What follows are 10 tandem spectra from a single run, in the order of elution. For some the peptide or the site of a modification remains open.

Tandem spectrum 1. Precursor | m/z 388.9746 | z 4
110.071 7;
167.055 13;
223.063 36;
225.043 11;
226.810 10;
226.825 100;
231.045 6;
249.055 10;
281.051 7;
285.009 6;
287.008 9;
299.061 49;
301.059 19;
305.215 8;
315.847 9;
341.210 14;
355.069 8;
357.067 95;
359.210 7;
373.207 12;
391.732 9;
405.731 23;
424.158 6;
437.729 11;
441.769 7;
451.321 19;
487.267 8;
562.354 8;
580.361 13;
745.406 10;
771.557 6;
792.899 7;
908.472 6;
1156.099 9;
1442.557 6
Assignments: y1 at 451.321; y2 at 580.361; b3++ at 373.207; b4++ at 437.729; b3 at 745.406; y5+++ at 315.847; whole tag at 305.215; b5++ at 487.267; y2-H2O at 562.354; H immonium at 110.071
What it could be:
1. [+304.2071]-M[+15.9949]RHEVEK[+304.2071]: very high, 99%
Mods: a TMTpro tag on the N-terminus, oxidation on M1 and a TMTpro tag on K7; Theoretical neutral mass: 1551.8688 Da; Share of listed intensity explained: 18%; Protein: Swiss Army Knife 2H phosphoesterase domain-containing protein (Bd2054, Q6MLF7); Location: 66-72; Order not fixed by the main ion series: M1-R2

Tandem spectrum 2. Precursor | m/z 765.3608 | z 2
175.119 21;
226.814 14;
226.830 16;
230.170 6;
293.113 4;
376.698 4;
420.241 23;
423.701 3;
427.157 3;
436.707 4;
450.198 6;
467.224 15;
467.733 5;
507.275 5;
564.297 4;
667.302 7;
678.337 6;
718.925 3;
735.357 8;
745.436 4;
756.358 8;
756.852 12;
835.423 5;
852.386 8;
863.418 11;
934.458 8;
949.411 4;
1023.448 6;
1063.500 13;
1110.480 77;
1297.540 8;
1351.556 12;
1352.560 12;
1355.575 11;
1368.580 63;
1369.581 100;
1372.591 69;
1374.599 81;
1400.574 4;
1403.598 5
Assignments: y10 at 1110.480; b1 at 420.241; y1 at 175.119; y3 at 467.224; b8 at 1063.500; precursor-NH3++ at 756.852; b6 at 863.418; b5 at 735.357; b7 at 934.458; precursor-H2O++ at 756.358; y7 at 852.386; y5 at 667.302; y9 at 1023.448; y3-NH3 at 450.198; b4 at 678.337; a6 at 835.423; b2 at 507.275; y8-NH3 at 949.411; b3 at 564.297
What it could be:
1. [+304.2071]-DSGNGQAEYER: very high, 99%
Mods: a TMTpro tag on the N-terminus; Theoretical neutral mass: 1528.7079 Da; Share of listed intensity explained: 36%; Protein: Adventurous gliding motility protein U (B9G79_14345, A0A1Z3NB59); Location: 96-106; Order not fixed by the main ion series: Y9-E10

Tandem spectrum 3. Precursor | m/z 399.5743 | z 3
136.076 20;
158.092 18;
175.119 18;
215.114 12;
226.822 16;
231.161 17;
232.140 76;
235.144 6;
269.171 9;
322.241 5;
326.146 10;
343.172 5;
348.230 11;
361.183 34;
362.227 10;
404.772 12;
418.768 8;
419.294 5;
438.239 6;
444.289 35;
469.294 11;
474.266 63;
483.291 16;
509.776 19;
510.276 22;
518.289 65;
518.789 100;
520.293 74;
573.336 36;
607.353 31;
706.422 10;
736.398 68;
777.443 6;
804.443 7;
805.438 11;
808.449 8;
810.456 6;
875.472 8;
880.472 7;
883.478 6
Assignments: y2 at 232.140; y6 at 736.398; y4 at 474.266; y5 at 573.336; y3 at 361.183; b2-NH3 at 607.353; Y immonium at 136.076; y1-NH3 at 158.092; y1 at 175.119; b1++ at 231.161; b5++ at 483.291; y2-NH3 at 215.114; b3-NH3 at 706.422; b3++ at 362.227; b4++ at 418.768; y3-H2O at 343.172
What it could be:
1. [+304.2071]-RYVIEGR: moderate, 65%
2. [+304.2071]-RYVLEGR: very low, 35%
Leucine and isoleucine cannot be told apart here.

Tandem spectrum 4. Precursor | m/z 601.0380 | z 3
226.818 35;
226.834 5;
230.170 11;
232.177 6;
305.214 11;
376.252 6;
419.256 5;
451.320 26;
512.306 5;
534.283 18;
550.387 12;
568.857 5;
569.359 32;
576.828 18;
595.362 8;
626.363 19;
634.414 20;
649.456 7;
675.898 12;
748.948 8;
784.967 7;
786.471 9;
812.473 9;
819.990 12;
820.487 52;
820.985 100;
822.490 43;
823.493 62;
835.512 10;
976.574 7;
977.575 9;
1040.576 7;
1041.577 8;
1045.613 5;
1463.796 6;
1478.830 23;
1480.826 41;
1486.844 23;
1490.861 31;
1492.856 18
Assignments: y1 at 451.320; y6++ at 634.414; b6++ at 626.363; b5++ at 576.828; b2 at 534.283; y2 at 550.387; b7++ at 675.898; whole tag at 305.214; y5 at 835.512; precursor-NH3+++ at 595.362; y3 at 649.456; b1 at 419.256; b4++ at 512.306
What it could be:
1. [+304.2071]-NDK[+304.2071]GEVVK[+304.2071]: very high, 99%
Mods: a TMTpro tag on the N-terminus, a TMTpro tag on K3 and a TMTpro tag on K8; Theoretical neutral mass: 1800.0927 Da; Share of listed intensity explained: 23%; Protein: Uncharacterized protein (Bd2212, Q6ML11); Location: 161-168; Order not fixed by the main ion series: none

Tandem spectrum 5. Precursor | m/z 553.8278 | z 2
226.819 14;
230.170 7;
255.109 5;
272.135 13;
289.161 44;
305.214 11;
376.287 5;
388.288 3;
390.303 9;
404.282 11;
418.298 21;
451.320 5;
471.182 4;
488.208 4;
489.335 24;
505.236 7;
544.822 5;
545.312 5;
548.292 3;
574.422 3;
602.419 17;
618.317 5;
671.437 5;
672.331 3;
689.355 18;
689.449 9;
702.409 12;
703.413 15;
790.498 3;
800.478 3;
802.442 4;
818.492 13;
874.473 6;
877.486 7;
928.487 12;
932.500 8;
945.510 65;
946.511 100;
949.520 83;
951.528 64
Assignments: y2 at 289.161; b2 at 489.335; b1 at 418.298; y6 at 689.355; b3 at 602.419; y2-NH3 at 272.135; b5 at 818.492; whole tag at 305.214; b4 at 689.449; a1 at 390.303; y4 at 505.236; b4-H2O at 671.437; precursor-H2O++ at 544.822; y5 at 618.317; precursor-NH3++ at 545.312; y4-NH3 at 488.208; b5-H2O at 800.478; y6-NH3 at 672.331; a5 at 790.498; a3 at 574.422
What it could be:
1. [+304.2071]-IAISENR: very high, 99%
Mods: a TMTpro tag on the N-terminus; Theoretical neutral mass: 1105.6416 Da; Share of listed intensity explained: 34%; Protein: Ribonuclease Y 1 (rny1, Q6MNQ3); Location: 120-126; Order not fixed by the main ion series: N6-R7

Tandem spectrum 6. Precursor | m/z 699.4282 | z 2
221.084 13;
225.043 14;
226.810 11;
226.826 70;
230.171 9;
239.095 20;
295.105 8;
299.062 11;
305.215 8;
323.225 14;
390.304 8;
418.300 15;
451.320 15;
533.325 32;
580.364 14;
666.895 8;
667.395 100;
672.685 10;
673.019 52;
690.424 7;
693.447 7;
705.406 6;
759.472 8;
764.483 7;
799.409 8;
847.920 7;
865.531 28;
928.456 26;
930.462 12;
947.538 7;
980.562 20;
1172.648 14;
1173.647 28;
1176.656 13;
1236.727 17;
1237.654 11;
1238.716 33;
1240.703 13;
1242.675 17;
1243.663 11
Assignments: b2 at 533.325; y5 at 865.531; y6 at 980.562; y1 at 451.320; b1 at 418.300; y2 at 580.364; whole tag at 305.215; a1 at 390.304; b6 at 947.538; y3 at 693.447; precursor-H2O++ at 690.424; y4 at 764.483; b4 at 705.406
What it could be:
1. [+304.2071]-IDTAIEK[+304.2071]: very high, 99%
Mods: a TMTpro tag on the N-terminus and a TMTpro tag on K7; Theoretical neutral mass: 1396.8423 Da; Share of listed intensity explained: 24%; Protein: Small ribosomal subunit protein uS19 (rpsS, A0A150WN12); Location: 19-25; Order not fixed by the main ion series: none

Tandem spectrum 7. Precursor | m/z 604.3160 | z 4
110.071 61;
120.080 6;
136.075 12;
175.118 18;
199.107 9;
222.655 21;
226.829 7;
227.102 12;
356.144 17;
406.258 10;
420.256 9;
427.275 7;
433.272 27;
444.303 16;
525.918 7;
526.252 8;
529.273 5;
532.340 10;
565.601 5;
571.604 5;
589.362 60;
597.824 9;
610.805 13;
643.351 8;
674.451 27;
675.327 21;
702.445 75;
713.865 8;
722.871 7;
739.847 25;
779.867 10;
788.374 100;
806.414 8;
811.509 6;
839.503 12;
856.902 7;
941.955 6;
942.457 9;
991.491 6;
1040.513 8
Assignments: y12++ at 788.374; b4 at 702.445; H immonium at 110.071; b3 at 589.362; b1 at 433.272; a4 at 674.451; y11++ at 739.847; y10++ at 675.327; y3++ at 222.655; y1 at 175.118; internal PEE at 356.144; y3 at 444.303; y9++ at 610.805; internal PE at 227.102; Y immonium at 136.075; b5 at 839.503; y12-NH3++ at 779.867; b2 at 532.340; b8++ at 597.824; internal PE-CO at 199.107; y15++ 13C at 942.457; b5++ at 420.256; y5-NH3 at 643.351; y6-NH3 at 806.414; b10-H2O++ at 713.865; y8-NH3 at 1040.513; y12+++ 13C at 526.252; y13++ at 856.902; b10++ at 722.871; y12+++ at 525.918; y3-NH3 at 427.275; y16++ at 991.491; y15++ at 941.955; F immonium at 120.080; a5 at 811.509; y8++ at 529.273; y13+++ at 571.604
What it could be:
1. [+304.2071]-QVGLHPEEYSFYTDLRR: very high, 99%
Mods: a TMTpro tag on the N-terminus; Theoretical neutral mass: 2413.2351 Da; Share of listed intensity explained: 97%; Protein: Asparagine--tRNA ligase (asnS, Q6MP15); Location: 457-473; Order not fixed by the main ion series: F11-D14, L15-R16

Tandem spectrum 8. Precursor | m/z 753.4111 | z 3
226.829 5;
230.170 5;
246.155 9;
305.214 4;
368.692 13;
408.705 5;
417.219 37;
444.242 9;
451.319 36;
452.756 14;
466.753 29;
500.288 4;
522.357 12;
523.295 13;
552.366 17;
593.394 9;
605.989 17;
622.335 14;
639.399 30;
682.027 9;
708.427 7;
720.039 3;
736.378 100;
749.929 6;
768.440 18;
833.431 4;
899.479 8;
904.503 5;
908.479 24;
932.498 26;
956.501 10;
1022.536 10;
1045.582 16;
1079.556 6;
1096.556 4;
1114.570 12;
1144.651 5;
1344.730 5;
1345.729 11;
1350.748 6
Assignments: b4 at 736.378; y1 at 451.319; y3 at 639.399; b6 at 932.498; y4 at 768.440; y2 at 552.366; b7 at 1045.582; b3 at 622.335; y8 at 1114.570; y6 at 956.501; y5 at 899.479; b8 at 1144.651; a6 at 904.503; b5 at 833.431; whole tag at 305.214; y8-H2O at 1096.556
What it could be:
1. [+304.2071]-TTDNPVLVGTGMESTK[+304.2071]: very high, 99%
Mods: a TMTpro tag on the N-terminus and a TMTpro tag on K16; Theoretical neutral mass: 2257.2121 Da; Share of listed intensity explained: 54%; Protein: NADH-quinone oxidoreductase subunit J (nuoJ, Q6MGN4); Location: 122-137; Order not fixed by the main ion series: T1-D3, G9-T10

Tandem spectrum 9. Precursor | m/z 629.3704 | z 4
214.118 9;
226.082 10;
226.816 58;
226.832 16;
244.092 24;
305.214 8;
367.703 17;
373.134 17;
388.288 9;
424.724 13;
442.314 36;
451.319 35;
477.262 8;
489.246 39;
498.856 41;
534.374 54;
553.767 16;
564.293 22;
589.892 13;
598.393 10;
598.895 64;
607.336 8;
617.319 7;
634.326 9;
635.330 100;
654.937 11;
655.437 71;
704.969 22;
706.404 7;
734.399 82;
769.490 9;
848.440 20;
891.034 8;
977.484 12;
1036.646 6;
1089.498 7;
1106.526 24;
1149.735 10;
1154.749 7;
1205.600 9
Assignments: b4 at 635.330; b5 at 734.399; y6++ at 655.437; y5++ at 598.895; y4++ at 534.374; y3++ at 498.856; y2++ at 442.314; y1 at 451.319; b8 at 1106.526; internal NE at 244.092; b3 at 564.293; y7++ at 704.969; b6 at 848.440; internal NEE at 373.134; y5-H2O++ at 589.892; b7 at 977.484; internal NE-H2O at 226.082; y8++ at 769.490; internal VN at 214.118; b9 at 1205.600; whole tag at 305.214; b2 at 477.262; y10++ at 891.034; a4 at 607.336; a5 at 706.404; b4-H2O at 617.319; b8-NH3 at 1089.498
What it could be:
1. [+304.2071]-GDSAVNEEVIEALK[+304.2071]K[+304.2071]: very high, 99%
Mods: a TMTpro tag on the N-terminus, a TMTpro tag on K14 and a TMTpro tag on K15; Theoretical neutral mass: 2513.4523 Da; Share of listed intensity explained: 77%; Protein: Peptide ABC transporter, permease protein (Bd0358, Q6MQU8); Location: 61-75; Order not fixed by the main ion series: G1-D2

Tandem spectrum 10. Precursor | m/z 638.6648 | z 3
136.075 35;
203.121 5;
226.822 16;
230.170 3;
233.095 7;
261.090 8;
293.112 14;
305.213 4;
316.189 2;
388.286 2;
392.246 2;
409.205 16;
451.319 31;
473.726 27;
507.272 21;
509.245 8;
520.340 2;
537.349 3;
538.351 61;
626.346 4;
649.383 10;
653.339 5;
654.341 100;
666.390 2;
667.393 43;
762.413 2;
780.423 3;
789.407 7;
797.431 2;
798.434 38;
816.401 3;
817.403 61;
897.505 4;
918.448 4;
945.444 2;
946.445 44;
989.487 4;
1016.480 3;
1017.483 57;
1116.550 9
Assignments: b3 at 654.341; b4 at 817.403; y2 at 538.351; b6 at 1017.483; b5 at 946.445; y3 at 667.393; y4 at 798.434; Y immonium at 136.075; y1 at 451.319; b2 at 507.272; internal YE at 293.112; y3-H2O at 649.383; b7 at 1116.550; internal ME at 261.090; a4 at 789.407; internal ME-CO at 233.095; a6 at 989.487; whole tag at 305.213; y5 at 897.505; a3 at 626.346; a5 at 918.448; y4-H2O at 780.423; y2-H2O at 520.340; b1 at 392.246
What it could be:
1. [+304.2071]-SDFYEAVMESK[+304.2071]: very high, 99%
Mods: a TMTpro tag on the N-terminus and a TMTpro tag on K11; Theoretical neutral mass: 1912.9738 Da; Share of listed intensity explained: 85%; Protein: Ribonuclease R (vacB, Q6MQN7); Location: 291-301; Order not fixed by the main ion series: none

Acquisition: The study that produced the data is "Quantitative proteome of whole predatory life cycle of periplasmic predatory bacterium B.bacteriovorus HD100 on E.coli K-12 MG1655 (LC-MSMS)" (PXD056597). Sample source (organism): Bdellovibrio bacteriovorus HD100. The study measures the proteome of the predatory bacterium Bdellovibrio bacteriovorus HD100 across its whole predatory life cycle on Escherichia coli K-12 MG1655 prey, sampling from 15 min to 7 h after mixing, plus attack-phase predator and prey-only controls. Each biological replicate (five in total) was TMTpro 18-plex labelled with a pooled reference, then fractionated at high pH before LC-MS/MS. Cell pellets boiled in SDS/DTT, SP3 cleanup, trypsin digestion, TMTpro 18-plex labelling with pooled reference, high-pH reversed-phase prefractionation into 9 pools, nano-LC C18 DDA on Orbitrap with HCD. The sample: strain: HD100 and K-12 MG1655; material: cell pellet; genotype: wild type; medium: Ca/HEPES buffer. Digestion was done with trypsin. Spectra from Orbitrap Fusion Lumos.